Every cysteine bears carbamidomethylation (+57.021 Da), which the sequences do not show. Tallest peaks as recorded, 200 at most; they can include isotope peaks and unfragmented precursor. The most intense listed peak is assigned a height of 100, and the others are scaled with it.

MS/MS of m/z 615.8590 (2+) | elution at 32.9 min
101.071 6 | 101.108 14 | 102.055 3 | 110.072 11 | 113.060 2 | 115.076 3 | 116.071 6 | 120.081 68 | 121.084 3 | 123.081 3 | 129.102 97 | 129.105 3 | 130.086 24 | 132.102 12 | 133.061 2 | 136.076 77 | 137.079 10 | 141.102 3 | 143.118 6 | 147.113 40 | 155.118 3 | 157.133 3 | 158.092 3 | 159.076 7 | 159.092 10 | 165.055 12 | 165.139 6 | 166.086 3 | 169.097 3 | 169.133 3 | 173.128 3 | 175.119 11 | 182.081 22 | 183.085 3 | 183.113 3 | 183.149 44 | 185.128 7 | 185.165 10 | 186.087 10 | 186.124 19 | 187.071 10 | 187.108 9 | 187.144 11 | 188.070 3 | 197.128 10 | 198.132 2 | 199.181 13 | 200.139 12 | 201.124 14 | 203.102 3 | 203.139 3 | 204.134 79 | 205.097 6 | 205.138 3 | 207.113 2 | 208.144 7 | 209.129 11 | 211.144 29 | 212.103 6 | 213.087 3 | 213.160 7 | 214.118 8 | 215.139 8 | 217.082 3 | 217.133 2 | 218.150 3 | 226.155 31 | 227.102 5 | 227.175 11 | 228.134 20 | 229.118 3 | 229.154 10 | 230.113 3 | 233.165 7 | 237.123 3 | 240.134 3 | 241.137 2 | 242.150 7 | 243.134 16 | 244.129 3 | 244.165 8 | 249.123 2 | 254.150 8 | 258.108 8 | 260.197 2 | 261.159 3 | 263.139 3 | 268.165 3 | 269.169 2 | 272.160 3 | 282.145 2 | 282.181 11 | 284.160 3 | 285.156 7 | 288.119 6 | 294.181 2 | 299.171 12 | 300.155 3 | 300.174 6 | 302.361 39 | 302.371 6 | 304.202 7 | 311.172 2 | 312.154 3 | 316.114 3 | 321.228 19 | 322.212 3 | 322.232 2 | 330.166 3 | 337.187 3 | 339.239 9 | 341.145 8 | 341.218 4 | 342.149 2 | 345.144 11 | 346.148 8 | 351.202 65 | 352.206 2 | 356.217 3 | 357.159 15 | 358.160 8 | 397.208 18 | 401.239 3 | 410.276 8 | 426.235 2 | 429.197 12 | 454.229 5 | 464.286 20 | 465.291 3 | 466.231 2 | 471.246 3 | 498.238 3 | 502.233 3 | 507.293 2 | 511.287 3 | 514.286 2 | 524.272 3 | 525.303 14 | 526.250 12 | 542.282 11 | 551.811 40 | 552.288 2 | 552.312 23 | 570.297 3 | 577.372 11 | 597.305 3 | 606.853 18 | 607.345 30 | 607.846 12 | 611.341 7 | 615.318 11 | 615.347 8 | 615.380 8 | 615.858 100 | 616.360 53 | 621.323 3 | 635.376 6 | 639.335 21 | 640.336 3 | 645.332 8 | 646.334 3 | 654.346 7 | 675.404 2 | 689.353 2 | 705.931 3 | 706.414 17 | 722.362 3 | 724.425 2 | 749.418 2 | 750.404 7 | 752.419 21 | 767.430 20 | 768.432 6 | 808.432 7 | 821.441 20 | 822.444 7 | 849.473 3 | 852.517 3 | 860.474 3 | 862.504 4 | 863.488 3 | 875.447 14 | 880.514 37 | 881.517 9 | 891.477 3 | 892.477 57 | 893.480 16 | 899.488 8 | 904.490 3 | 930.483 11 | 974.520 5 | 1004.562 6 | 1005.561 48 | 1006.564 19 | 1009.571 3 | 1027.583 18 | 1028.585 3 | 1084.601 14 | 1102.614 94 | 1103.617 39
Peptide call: KPLADELLFGK
Est. probability: 99%
Modifications: none
Formula: C58H95N13O16
Theoretical neutral mass: 1229.7020 Da
Cleavages seen: 10 of 10
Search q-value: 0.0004
Observed mass: 1229.703 Da
Marked peaks: 101.108 [a1], 102.055 [immonium E], 120.081 [immonium F], 121.084 [immonium F isotope], 129.102 [y1-H2O], 130.086 [y1-NH3], 147.113 [y1], 157.133 [internal LA-CO], 159.076 [internal AD-CO], 183.149 [internal PL-CO], 185.128 [internal LA], 186.124 [y2-H2O], 187.071 [internal AD], 187.108 [y2-NH3], 199.181 [internal LL-CO], 204.134 [y2], 205.097 [internal FG], 205.138 [y2 isotope], 208.144 [b2-H2O], 209.129 [b2-NH3], 211.144 [internal PL], 215.139 [internal EL-CO], 226.155 [b2], 227.175 [internal LL], 233.165 [internal LF-CO], 243.134 [internal EL], 254.150 [b5-H2O++], 261.159 [internal LF], 282.181 [internal PLA], 300.155 [internal LAD], 316.114 [internal ADE], 321.228 [b3-H2O], 322.212 [b3-NH3], 322.232 [b3-H2O isotope], 339.239 [b3], 351.202 [y3], 352.206 [y3 isotope], 356.217 [internal ELL], 358.160 [internal DEL], 397.208 [internal PLAD], 410.276 [b4], 429.197 [internal LADE], 464.286 [y4], 465.291 [y4 isotope], 471.246 [internal DELL], 507.293 [b5-H2O], 525.303 [b5], 526.250 [internal PLADE], 551.811 [y10++], 552.312 [y10++ isotope], 577.372 [y5], 606.853 [prec-H2O++], 607.345 [prec-NH3++], 607.846 [prec-NH3++ isotope], 615.858 [prec++], 616.360 [prec++ isotope], 639.335 [internal PLADEL], 640.336 [internal PLADEL isotope], 654.346 [b6], 706.414 [y6], 749.418 [b7-H2O], 750.404 [b7-NH3], 767.430 [b7], 768.432 [b7 isotope], 821.441 [y7], 822.444 [y7 isotope], 852.517 [a8], 862.504 [b8-H2O], 863.488 [b8-NH3], 875.447 [y8-NH3], 880.514 [b8], 881.517 [b8 isotope], 892.477 [y8], 893.480 [y8 isotope], 1005.561 [y9], 1006.564 [y9 isotope], 1009.571 [b9-H2O], 1027.583 [b9], 1028.585 [b9 isotope], 1084.601 [b10], 1102.614 [y10], 1103.617 [y10 isotope]

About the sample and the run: Species: Legionella pneumophila. Proteins were digested with trypsin. Peptides were fragmented with HCD and the spectra were recorded on Q Exactive.